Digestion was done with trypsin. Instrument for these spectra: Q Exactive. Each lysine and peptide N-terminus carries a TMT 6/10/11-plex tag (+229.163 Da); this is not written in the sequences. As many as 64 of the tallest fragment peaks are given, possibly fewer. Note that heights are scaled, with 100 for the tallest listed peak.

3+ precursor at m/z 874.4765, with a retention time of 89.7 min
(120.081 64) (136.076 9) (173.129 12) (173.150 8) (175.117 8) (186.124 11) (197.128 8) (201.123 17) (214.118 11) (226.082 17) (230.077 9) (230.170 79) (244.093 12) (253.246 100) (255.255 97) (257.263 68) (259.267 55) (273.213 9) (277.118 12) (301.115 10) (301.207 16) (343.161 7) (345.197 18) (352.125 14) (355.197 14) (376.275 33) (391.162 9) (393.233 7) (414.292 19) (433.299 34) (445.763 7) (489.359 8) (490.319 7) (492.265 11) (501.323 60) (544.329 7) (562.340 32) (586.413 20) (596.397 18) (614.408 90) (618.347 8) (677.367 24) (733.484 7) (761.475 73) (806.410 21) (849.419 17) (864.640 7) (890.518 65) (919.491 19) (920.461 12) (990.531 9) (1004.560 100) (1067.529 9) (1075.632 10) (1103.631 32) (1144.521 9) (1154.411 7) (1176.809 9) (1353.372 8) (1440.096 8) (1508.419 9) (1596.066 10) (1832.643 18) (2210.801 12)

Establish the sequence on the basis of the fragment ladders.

With m/z 874.4765 and charge 3+, the precursor has a neutral mass of 2620.408 Da.

y ions, from the C-terminus, starting at water plus a proton (19.018):
y1 376.275: +357.257 = K(+229.16)
y2 433.299: +57.024 = G
y3 562.340: +129.041 = E
y4 677.367: +115.027 = D
y5 806.410: +129.043 = E
y6 919.491: +113.081 = L/I
y7 990.531: +71.040 = A
MH+ exceeds the last y ion by 1630.88, corresponding to a gap, not read here

Series: b; read from: N-terminus; start: a proton (1.007):
b1 301.207: +300.200 = A with the terminal +229.16
b2 414.292: +113.085 = L/I
b3 501.323: +87.031 = S
b4 614.408: +113.085 = L/I
b5 761.475: +147.067 = F
b6 890.518: +129.043 = E
b7 1004.560: +114.042 = N
b8 1103.631: +99.071 = V

Joining the ladders at b 1103.631 and y 990.531: 528.26 = a gap, not read here

So far the sequence reads ALSLFENV{528.26}ALEDEGK, with masses in place of the unread parts. L stands for leucine or isoleucine, which have the same mass.

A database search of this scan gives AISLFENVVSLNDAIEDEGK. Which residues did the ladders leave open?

528.26 = VSLND (calculated 528.254)
Total: 2620.400 Da calculated, 2620.408 Da from the precursor.

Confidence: 0.99
Peak assignments: 376.275 [y1], 433.299 [y2], 562.340 [y3], 677.367 [y4], 806.410 [y5], 919.491 [y6], 990.531 [y7], 301.207 [b1], 414.292 [b2], 501.323 [b3], 614.408 [b4], 761.475 [b5], 890.518 [b6], 1004.560 [b7], 1103.631 [b8], 544.329 [y3-H2O], 596.397 [b4-H2O], 273.213 [a1], 586.413 [a4], 733.484 [a5], 1075.632 [a8], 173.129 [int(IS-CO)], 186.124 [int(NV-CO)], 201.123 [int(IS)], 214.118 [int(NV)], 226.082 [int(EN-H2O)], 230.077 [int(ND)], 244.093 [int(EN)], 277.118 [int(FE)], 301.115 [int(NDA)], 343.161 [int(ENV)], 391.162 [int(FEN)], 120.081 [Imm-F], 230.170 [tag ion]